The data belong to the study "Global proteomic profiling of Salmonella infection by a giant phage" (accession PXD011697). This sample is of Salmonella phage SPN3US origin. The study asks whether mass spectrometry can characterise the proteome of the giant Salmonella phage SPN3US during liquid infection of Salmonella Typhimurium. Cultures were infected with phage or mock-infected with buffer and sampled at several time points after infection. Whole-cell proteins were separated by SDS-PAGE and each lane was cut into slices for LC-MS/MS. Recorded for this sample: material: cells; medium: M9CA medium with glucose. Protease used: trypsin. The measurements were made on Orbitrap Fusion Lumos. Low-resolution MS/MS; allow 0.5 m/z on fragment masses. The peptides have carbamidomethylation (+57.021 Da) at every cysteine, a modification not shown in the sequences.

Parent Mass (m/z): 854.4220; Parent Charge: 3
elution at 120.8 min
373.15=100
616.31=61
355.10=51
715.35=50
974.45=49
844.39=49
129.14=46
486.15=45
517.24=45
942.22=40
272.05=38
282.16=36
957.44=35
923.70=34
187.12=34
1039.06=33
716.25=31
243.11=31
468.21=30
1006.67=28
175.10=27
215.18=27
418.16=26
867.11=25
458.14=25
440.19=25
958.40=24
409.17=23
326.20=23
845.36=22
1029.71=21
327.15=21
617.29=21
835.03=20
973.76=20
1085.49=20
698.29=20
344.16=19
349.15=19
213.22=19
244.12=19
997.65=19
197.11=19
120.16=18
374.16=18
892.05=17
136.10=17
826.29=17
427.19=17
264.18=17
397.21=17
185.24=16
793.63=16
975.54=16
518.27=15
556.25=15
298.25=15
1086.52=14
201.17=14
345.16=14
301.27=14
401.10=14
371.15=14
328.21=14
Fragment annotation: 175.10 y1 | 272.05 b2 | 355.10 b3-H2O | 373.15 b3 | 374.16 b3 isotope | 401.10 y3-NH3 | 418.16 y3 | 458.14 a4 | 468.21 b4-H2O | 486.15 b4 | 517.24 y4 | 518.27 y4 isotope | 616.31 y5 | 617.29 y5 isotope | 698.29 b6-H2O or y6-NH3 | 715.35 y6 | 844.39 y7 | 845.36 y7 isotope | 867.11 y14++ | 923.70 y15++ or b15++ | 957.44 y8 | 974.45 y16++ | 1085.49 y9 | 1086.52 y9 isotope
Best candidate: [Glu->pyro-Glu]-ECTLETLEEM[Oxidation]LEKLEVVVNER
Estimated confidence: fair
Other contenders: none in contention
Neutral mass: 2560.244 Da